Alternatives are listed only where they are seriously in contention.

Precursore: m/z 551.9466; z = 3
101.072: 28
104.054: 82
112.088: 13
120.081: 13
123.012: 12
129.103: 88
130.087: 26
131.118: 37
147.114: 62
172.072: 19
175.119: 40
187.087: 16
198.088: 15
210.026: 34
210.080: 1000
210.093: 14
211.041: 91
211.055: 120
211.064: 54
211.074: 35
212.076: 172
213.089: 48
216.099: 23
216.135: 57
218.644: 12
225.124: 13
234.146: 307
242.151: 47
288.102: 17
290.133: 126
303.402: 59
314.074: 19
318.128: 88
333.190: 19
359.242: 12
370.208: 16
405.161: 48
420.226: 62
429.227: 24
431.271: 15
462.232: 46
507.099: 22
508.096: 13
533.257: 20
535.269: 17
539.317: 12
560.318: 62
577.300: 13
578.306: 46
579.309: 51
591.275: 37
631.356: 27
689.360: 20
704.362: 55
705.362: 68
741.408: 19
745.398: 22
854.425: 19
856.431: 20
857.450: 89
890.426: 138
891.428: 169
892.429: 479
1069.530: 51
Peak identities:
y1 +R 175.12
y3 +QK 431.27
y4 +E 560.32
y5 +E 689.36
y7 +PA 857.45
y7++ 429.23
y9 +PD 1069.53
y9++ 535.27
b2 +LQ 242.15
b3 +Q 370.21
y7-H2O++ 420.23
b2-NH3 225.12
immonium Q 101.07
immonium R-NH3 112.09
Leading candidate: LQQSQPDPAEEQKR
P(correct): 90%
PTMs: none
Molecular formula: C68H112N22O26
Calculated mass: 1652.8118 Da
Explained intensity: 11%
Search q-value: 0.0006
Source protein: RH17559p (Tom5, Q8IRD0)
Position in protein: 4-17
Protein's organism: Drosophila melanogaster
Stretches of unproven order: L1-Q2, S4-Q5, P6-D7, P8-A9, Q12-K13

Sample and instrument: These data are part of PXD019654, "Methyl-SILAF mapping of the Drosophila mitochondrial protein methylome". Species sampled: Drosophila melanogaster. The digest was prepared with trypsin. The method of fragmentation was HCD.